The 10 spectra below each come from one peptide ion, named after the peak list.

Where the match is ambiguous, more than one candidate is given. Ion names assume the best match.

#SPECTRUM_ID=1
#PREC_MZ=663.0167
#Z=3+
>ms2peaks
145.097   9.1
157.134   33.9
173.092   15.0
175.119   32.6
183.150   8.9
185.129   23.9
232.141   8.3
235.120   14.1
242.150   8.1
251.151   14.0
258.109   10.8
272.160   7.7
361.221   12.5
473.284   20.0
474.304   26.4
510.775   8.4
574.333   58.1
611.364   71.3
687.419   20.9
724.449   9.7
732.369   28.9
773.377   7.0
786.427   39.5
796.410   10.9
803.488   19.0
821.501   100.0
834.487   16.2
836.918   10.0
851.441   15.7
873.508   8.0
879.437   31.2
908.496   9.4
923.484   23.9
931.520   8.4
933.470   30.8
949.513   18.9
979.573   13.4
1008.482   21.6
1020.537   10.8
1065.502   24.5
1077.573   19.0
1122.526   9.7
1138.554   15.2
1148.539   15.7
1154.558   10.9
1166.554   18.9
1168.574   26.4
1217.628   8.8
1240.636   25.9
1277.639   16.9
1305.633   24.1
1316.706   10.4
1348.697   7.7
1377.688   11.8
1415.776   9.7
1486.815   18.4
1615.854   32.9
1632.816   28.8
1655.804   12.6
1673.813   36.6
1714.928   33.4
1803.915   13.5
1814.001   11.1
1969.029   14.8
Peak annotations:
y1: 175.119
y3: 361.221
y4: 474.304
y5: 611.364
y6: 724.449
y7: 821.501
y9: 979.573
b6: 732.369
b7: 879.437
b8: 1008.482
b9: 1065.502
b10: 1166.554
y7-18: 803.488
b10-18: 1148.539
a7: 851.441
a10: 1138.554
Interpretation: LREEFGFEGTPIHISVR, probability 0.99

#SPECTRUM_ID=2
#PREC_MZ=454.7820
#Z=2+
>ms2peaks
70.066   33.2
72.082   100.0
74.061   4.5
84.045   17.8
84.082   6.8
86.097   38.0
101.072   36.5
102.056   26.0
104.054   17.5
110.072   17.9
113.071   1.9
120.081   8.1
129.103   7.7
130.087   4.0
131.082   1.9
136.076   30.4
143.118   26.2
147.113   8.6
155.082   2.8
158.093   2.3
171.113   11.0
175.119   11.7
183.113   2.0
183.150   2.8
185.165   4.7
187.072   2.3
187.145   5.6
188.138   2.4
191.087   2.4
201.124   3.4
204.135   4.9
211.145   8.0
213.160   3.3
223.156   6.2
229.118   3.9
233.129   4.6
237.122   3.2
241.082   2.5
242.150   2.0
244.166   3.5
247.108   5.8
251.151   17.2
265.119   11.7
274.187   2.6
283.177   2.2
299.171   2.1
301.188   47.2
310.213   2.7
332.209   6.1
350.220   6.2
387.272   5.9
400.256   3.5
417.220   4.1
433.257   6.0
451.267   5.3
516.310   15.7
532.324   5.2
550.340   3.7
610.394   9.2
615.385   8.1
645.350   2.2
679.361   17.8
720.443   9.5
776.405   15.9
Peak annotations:
y1: 147.113
y2: 204.135
y3: 301.188
y4: 400.256
y6: 610.394
b2: 171.113
b3: 299.171
y1-18: 129.103
y1-17: 130.087
y3-18: 283.177
a2: 143.118
int. PG: 155.082
int. PL-28: 183.150
int. LV-28: 185.165
int. PL: 211.145
int. LV: 213.160
int. LQ: 242.150
int. PLV: 310.213
imm. P: 70.066
imm. V: 72.082
imm. Q-17: 84.045
imm. K-17: 84.082
imm. L/I: 86.097
imm. Q: 101.072
Interpretation: GLQPLVPGK, probability 0.99

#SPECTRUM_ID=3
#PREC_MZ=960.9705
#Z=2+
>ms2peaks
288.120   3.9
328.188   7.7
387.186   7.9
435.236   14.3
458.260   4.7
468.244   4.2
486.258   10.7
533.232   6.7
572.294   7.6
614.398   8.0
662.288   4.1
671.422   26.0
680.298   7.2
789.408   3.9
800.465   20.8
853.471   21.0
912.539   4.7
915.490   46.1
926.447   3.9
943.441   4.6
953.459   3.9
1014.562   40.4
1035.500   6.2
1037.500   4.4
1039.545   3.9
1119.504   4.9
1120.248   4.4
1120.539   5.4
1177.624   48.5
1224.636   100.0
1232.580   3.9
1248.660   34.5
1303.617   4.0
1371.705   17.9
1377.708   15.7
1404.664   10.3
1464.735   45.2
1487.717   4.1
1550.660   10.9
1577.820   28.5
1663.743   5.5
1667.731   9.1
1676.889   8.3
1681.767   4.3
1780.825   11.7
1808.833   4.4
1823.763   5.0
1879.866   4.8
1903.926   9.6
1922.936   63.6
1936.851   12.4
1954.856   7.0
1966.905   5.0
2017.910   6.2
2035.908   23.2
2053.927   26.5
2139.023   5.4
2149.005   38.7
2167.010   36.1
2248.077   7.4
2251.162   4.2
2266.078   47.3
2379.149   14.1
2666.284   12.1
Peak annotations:
y3: 435.236
y4: 572.294
y7: 853.471
y8: 1039.545
b5-18: 533.232
b6-18: 680.298
Interpretation: FSTNTFPSWPLAHPYR, probability 0.90

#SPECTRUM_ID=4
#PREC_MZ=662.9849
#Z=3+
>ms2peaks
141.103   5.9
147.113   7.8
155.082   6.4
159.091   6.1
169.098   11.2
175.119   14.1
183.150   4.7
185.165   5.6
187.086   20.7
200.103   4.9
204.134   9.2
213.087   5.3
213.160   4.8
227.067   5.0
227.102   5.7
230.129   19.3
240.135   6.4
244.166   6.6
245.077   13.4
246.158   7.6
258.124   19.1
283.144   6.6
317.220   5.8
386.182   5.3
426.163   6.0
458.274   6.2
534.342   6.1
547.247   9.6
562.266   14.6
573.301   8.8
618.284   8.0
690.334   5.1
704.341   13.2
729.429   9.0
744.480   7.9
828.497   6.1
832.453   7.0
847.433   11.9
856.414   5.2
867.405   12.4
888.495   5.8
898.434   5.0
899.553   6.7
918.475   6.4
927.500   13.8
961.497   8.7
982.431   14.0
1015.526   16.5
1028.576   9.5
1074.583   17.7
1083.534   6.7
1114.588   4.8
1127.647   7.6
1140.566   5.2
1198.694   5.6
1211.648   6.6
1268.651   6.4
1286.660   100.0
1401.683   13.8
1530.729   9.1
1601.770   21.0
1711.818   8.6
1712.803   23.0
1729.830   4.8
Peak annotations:
y1: 147.113
y2: 204.134
y3: 317.220
y7: 832.453
y8: 961.497
y9: 1074.583
y11: 1286.660
y12: 1401.683
y13: 1530.729
y14: 1601.770
y15: 1729.830
b2: 258.124
b3: 386.182
y11-18: 1268.651
y15-18: 1711.818
y15-17: 1712.803
y15-18^2: 856.414
a2: 230.129
int. QA: 200.103
int. DP: 213.087
int. ED-18: 227.067
int. ED: 245.077
imm. W: 159.091
Interpretation: AWQAEDPDLETREELGK, probability 0.99

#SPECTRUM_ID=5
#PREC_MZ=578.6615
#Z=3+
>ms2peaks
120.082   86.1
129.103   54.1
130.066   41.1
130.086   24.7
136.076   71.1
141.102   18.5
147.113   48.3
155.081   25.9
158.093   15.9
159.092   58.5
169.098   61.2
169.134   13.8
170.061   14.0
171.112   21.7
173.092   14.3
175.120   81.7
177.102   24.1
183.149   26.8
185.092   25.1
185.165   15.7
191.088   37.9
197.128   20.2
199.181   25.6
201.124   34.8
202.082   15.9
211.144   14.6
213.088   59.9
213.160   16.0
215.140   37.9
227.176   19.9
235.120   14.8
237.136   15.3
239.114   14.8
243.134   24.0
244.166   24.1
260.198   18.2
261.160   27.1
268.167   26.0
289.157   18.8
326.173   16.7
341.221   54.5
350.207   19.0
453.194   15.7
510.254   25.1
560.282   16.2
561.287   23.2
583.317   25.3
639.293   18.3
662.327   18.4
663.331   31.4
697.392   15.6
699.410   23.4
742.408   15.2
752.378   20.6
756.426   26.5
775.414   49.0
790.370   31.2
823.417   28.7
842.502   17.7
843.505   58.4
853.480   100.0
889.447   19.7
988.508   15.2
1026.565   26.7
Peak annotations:
y1: 147.113
y7: 699.410
y7^2: 350.207
y8: 756.426
y9: 853.480
b2: 243.134
y1-18: 129.103
y1-17: 130.086
b3-18: 326.173
a2: 215.140
Interpretation: LETILVPDPGPGEAVVK, probability 0.90

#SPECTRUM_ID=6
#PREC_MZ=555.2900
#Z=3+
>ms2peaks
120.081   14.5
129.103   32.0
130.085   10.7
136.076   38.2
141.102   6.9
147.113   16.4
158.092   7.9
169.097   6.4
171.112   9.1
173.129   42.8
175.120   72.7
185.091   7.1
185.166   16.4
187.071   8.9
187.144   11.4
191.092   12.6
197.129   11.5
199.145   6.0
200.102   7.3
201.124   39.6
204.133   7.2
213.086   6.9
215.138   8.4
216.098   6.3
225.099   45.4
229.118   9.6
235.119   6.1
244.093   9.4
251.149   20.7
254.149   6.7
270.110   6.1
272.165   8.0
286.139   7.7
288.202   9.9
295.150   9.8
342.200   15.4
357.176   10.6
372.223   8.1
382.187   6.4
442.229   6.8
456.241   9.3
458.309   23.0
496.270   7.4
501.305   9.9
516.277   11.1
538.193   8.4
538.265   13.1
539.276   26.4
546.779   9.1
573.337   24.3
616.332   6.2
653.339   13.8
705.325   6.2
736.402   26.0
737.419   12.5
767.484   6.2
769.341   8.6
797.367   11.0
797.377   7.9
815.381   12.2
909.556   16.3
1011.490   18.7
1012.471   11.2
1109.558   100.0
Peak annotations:
y1: 175.120
y4: 458.309
y5: 573.337
y6: 736.402
b2: 251.149
b8: 815.381
y1-17: 158.092
b8-18: 797.367
int. GDA: 244.093
imm. Y: 136.076
Interpretation: LHPHGDASIYDALVR, probability 0.90

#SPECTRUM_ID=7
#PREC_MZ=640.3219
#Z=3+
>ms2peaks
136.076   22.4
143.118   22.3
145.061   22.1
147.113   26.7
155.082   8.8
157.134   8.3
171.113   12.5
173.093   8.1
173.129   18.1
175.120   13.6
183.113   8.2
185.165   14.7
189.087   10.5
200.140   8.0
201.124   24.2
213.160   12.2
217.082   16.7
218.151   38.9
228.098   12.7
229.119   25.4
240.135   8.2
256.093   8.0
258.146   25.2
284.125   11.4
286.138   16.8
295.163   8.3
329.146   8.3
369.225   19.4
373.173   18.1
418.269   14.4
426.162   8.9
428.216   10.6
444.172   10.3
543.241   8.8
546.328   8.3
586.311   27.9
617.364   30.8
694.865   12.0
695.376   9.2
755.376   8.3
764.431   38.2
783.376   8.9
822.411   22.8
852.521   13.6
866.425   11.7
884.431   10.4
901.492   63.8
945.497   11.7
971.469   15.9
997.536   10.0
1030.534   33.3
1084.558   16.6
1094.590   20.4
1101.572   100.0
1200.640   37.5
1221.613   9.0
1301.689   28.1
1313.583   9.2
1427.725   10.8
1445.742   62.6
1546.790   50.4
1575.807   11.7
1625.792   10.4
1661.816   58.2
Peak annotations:
y1: 147.113
y2: 218.151
y4: 418.269
y5: 546.328
y6: 617.364
y7: 764.431
y8: 901.492
y9: 1030.534
y10: 1101.572
y11: 1200.640
y12: 1301.689
y13^2: 694.865
y14: 1445.742
y15: 1546.790
y16: 1661.816
b2: 145.061
b3: 258.146
b4: 373.173
y2-18: 200.140
y2-17: 201.124
y14-18: 1427.725
y16-18^2: 822.411
b3-18: 240.135
int. GL-28: 143.118
int. GL: 171.113
int. ST: 189.087
int. DT: 217.082
int. LD: 229.119
int. GLD: 286.138
Interpretation: SGLDTGSTVAEHFAQSIAK, probability 0.99

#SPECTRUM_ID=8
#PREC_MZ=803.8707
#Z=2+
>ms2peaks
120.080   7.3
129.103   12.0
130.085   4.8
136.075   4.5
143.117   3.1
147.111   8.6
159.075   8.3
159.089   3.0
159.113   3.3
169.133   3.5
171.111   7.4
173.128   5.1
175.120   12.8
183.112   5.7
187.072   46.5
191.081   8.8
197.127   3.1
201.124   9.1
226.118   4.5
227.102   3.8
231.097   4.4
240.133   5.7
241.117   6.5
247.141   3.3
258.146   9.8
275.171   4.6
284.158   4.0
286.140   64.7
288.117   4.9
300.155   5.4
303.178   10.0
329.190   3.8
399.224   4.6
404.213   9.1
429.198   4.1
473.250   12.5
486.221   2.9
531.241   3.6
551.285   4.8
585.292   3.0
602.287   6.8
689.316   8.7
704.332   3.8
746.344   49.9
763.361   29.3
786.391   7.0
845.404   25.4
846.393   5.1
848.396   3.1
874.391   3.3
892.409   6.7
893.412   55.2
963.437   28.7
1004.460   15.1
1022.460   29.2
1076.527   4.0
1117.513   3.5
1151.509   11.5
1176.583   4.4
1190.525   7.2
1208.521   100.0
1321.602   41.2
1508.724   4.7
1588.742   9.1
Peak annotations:
y1: 175.120
y3: 329.190
y5: 473.250
y6: 602.287
y7: 689.316
y8: 746.344
y9: 893.412
y10: 1022.460
y11: 1151.509
y12: 1208.521
y13: 1321.602
b2: 187.072
b3: 286.140
b4: 399.224
b6: 585.292
y10-18: 1004.460
y12-18: 1190.525
a2: 159.075
a3: 258.146
int. AV-28: 143.117
int. AV: 171.111
int. LGE: 300.155
int. LGEE: 429.198
imm. F: 120.080
Interpretation: DAVLGEEFGSEGSGPR, probability 0.99

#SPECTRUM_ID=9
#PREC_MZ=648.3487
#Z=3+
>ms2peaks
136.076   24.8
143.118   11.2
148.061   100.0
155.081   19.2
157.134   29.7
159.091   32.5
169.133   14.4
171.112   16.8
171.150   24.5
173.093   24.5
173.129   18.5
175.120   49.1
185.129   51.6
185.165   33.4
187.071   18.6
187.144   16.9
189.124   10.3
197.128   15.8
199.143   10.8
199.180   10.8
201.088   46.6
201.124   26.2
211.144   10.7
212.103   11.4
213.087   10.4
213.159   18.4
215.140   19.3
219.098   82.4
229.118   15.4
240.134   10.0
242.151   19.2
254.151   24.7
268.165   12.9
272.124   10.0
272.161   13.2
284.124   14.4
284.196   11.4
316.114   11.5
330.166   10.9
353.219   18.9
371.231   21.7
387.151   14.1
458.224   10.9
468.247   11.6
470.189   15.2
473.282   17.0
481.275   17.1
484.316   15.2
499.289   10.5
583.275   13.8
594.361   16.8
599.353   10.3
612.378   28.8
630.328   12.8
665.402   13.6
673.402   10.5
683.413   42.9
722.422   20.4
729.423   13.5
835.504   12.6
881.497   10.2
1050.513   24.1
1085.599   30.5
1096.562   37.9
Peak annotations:
y1: 148.061
y2: 219.098
b2: 185.129
b3: 272.161
b4: 371.231
b5: 484.316
b6: 612.378
b7: 683.413
y2-18: 201.088
b3-18: 254.151
b4-18: 353.219
b6-18: 594.361
b7-18: 665.402
a2: 157.134
int. AEA: 272.124
int. DAE: 316.114
int. TLD: 330.166
int. DAEA: 387.151
Interpretation: IASVLQAVGATLDAEATLAE, probability 0.90

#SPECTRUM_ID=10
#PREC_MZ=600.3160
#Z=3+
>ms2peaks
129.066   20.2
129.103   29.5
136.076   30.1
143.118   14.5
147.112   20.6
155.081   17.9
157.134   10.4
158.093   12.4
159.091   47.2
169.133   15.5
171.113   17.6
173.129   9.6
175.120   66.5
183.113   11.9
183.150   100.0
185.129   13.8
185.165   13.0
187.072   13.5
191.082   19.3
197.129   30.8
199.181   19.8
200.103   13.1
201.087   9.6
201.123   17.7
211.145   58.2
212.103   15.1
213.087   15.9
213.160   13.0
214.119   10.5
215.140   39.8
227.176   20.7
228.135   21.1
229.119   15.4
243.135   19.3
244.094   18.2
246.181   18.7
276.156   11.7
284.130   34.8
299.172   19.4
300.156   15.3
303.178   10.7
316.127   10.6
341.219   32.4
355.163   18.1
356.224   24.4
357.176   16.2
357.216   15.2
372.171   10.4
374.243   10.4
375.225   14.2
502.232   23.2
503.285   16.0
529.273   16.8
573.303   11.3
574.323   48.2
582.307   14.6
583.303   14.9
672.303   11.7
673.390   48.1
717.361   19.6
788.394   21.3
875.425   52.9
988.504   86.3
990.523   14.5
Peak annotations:
y1: 147.112
y2: 276.156
y3: 375.225
y5: 503.285
y6: 574.323
y7: 673.390
b2: 243.135
b5: 672.303
y1-18: 129.103
y3-18: 357.216
a2: 215.140
imm. W: 159.091
Interpretation: EIWENVQQVVAGAVEK, probability 0.99

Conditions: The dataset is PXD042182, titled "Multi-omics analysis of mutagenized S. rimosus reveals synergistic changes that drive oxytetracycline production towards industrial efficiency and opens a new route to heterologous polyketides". Organism: Streptomyces rimosus subsp. rimosus. Multi-omics comparison of wild-type Streptomyces rimosus with a classical-mutagenesis oxytetracycline hyperproducer, and a derivative in which the oxytetracycline cluster was deleted, grown in mannitol minimal medium. Label-free proteomes were taken during the oxytetracycline production phase (24 h) in biological triplicates. The runs here are MaxQuant peak-list partitions that each contain spectra from all samples. Protein digestion was performed with trypsin. Instrument: Q Exactive HF. Multiply charged fragments may be listed at their singly charged m/z, since the data were charge-deconvoluted.